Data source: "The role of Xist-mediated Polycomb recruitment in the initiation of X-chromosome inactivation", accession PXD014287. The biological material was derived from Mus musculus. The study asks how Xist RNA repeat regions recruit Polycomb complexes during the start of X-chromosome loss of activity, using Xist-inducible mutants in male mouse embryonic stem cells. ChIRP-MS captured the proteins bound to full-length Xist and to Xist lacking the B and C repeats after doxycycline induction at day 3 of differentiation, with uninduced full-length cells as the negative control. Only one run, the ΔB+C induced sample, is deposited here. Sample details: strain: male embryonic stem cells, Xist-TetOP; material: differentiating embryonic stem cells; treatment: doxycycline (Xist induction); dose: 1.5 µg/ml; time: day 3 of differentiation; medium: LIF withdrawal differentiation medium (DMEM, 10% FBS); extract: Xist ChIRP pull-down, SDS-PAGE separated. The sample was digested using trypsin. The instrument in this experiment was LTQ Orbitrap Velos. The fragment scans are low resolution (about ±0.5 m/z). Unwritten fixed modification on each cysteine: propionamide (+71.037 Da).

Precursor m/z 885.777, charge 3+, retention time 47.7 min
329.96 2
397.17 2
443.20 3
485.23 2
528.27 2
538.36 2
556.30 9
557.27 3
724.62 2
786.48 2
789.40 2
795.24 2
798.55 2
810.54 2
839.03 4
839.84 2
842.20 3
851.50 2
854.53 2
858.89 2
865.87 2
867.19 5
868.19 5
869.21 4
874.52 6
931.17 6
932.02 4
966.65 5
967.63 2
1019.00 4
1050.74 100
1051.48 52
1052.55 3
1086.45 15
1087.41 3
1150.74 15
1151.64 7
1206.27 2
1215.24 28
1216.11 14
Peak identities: {"839.03": "y14 2+", "874.52": "y15 2+ +A", "931.17": "y16 2+ +I", "966.65": "y17 2+ +A", "1050.74": "y19 2+ +PA", "1086.45": "y20 2+ +A", "1150.74": "y21 2+ +E", "1215.24": "y22 2+ +E", "485.23": "b4", "556.30": "b5 +A", "1019.00": "b19 2+", "557.27": "b5 isotope"}
Suggested sequence: IIEEAPAAIATPAVFEHM(+15.99)EQCAVK
Probability: 90%
Molecular formula: C117H187N29O37S2 | Calculated mass: 2654.3084 Da | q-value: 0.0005 | From protein: Acetyl-CoA carboxylase 1 (Acaca, Q5SWU9) | Location: 386-409 | Neutral mass: 2654.309 Da | Order not shown by the fragments: P6-A7, T11-E19, Q20-K24